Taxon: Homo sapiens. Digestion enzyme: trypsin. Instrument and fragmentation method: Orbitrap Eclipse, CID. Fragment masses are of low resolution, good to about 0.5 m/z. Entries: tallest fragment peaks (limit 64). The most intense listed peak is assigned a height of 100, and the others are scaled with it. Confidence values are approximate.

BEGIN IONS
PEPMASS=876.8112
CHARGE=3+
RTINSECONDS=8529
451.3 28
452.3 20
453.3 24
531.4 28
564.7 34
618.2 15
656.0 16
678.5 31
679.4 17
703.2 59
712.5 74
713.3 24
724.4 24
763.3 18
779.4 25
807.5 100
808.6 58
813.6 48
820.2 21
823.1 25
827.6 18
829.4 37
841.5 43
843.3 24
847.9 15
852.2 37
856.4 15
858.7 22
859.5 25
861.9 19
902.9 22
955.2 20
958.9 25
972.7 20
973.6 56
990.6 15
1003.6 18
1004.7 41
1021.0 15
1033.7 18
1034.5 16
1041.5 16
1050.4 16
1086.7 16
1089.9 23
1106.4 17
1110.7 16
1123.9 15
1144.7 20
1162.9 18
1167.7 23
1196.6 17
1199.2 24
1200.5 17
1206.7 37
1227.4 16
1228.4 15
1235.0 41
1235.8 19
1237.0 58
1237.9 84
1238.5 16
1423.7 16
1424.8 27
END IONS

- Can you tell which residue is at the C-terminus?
  K (lysine).

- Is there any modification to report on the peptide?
  Yes, namely a TMTpro tag on the N-terminus, carbamidomethylation on C10, carbamidomethylation on C15 and a TMTpro tag on K17.

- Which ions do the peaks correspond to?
  451.3,y1
724.4,y3
972.7,y5
1423.7,y9
712.5,y9²⁺
763.3,y10²⁺
813.6,y11²⁺
1106.4,y16²⁺
531.4,b2
678.5,b3
807.5,b4
1003.6,b6
829.4,b12²⁺
1089.9,b16²⁺
1086.7,b7-H2O
820.2,b12-H2O²⁺
679.4,b3+i
808.6,b4+i

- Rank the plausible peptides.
  (+304.21)-LLFEPVTTPC(+57.02)GHTFC(+57.02)LK(+304.21) - near certain, 99%